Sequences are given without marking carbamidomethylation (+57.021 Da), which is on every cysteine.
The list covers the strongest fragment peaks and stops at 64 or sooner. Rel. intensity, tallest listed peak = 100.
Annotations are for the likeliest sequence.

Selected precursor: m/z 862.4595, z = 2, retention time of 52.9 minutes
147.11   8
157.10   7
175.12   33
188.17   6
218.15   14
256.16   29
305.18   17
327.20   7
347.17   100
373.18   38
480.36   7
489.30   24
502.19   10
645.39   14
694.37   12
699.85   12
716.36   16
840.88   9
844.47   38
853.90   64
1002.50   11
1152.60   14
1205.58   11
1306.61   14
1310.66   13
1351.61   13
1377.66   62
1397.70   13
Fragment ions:
147.11  y1
218.15  y2
305.18  y3
489.30  y5
645.39  y7
1152.60  y12
1310.66  y14
1397.70  y15
157.10  b2
256.16  b3
327.20  b4
Best match: GVVASSAGNHAQGVALSAK (0.99)
Mods: none
Elemental formula: C72H122N24O25
Calculated monoisotopic mass: 1722.9013 Da
Precursor error: +1.8 ppm
Bonds covered: 10 of 18
Source protein: Threonine ammonia-lyase (B9G79_13350, A0A1Z3NAI7)
Position in protein: 71-89
Residues whose order the peaks leave open: G1-V2, S6-A7, G8-Q12, G13-V14, A15-L16

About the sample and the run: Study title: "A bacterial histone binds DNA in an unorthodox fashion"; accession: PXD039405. Experimental condition: organism: Bdellovibrio bacteriovorus; material: cells; extract: whole cell extract; method: Q Exactive, HCD, 120 min gradient. The digestion used trypsin. Fragmentation was carried out by HCD.